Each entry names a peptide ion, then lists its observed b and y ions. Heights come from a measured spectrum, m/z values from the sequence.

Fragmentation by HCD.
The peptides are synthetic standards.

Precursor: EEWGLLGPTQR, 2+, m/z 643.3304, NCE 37
[175.119, 16] y1+
[259.092, 13] b2+
[303.178, 4] y2+
[404.225, 2] y3+
[445.172, 1] b3+
[501.278, 25] y4+
[502.193, 9] b4+
[514.288, 1] y9++
[558.299, 100] y5+
[615.277, 2] b5+
[671.383, 68] y6+
[784.468, 18] y7+
[841.489, 52] y8+
[1027.568, 20] y9+
[1156.611, 1] y10+

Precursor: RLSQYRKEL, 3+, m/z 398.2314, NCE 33
[132.102, 25] y1+
[179.116, 1] b3++
[270.192, 28] b2+
[357.224, 23] b3+
[389.239, 4] y3+
[402.727, 33] b6++
[462.251, 3] y7++
[466.775, 100] b7++
[485.283, 23] b4+
[518.793, 2] y8++
[531.296, 35] b8++
[545.341, 8] y4+
[648.346, 11] b5+
[708.404, 15] y5+
[804.448, 3] b6+
[836.462, 2] y6+
[923.495, 11] y7+
[1036.579, 2] y8+

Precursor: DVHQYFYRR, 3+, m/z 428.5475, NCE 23
[175.119, 3] y1+
[215.103, 5] b2+
[321.180, 1] y4++
[352.162, 6] b3+
[402.711, 6] y5++
[466.741, 36] y6++
[480.220, 1] b4+
[535.270, 100] y7++
[555.262, 1] b8++
[643.283, 1] b5+

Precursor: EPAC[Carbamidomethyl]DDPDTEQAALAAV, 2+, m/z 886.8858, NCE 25
[189.123, 48] y2+
[373.245, 38] y4+
[1001.352, 81] b9+
[1130.394, 100] b10+
[1258.453, 52] b11+
[1400.527, 95] b13+